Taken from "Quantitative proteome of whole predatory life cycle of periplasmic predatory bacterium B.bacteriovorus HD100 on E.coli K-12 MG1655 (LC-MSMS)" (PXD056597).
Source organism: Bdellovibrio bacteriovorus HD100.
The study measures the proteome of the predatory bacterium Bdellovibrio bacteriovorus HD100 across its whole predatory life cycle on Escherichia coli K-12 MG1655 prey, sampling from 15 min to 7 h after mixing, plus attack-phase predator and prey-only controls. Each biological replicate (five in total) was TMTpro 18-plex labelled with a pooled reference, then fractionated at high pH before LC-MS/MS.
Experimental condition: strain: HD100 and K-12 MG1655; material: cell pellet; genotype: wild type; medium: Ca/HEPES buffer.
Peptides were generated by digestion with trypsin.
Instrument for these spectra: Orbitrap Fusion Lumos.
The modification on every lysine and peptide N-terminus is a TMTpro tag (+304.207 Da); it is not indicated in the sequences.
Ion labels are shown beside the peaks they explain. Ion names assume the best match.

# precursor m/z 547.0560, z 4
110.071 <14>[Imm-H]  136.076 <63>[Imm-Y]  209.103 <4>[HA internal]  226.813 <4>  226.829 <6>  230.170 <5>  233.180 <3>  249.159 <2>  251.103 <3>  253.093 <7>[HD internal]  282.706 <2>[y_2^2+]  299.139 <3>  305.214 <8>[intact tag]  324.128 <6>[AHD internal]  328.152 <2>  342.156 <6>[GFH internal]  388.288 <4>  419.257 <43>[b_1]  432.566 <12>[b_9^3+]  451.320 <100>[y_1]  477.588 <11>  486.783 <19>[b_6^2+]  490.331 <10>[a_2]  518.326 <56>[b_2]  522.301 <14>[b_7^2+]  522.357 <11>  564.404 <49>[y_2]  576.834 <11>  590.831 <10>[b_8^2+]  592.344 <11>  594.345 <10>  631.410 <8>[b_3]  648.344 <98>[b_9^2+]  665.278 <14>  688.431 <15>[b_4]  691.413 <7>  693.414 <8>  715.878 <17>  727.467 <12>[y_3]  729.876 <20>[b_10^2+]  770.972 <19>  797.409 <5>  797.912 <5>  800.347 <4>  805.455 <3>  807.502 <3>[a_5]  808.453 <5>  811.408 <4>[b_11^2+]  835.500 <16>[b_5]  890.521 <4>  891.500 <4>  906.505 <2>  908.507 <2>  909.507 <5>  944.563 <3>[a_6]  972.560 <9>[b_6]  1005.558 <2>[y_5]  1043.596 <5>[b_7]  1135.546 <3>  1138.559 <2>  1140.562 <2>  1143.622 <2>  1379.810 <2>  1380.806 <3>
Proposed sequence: NVLGFHAHDYYLK (0.99)
Modifications: only the fixed ones
Formula: C91[13C]14H155N21[15N]4O25
Backbone bonds with an ion: 12 of 12
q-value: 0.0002
Protein: TonB-dependent receptor (Bd1572, Q6MMQ4)
Location: 349-361
Neutral mass: 2184.195 Da
Order not shown by the fragments: none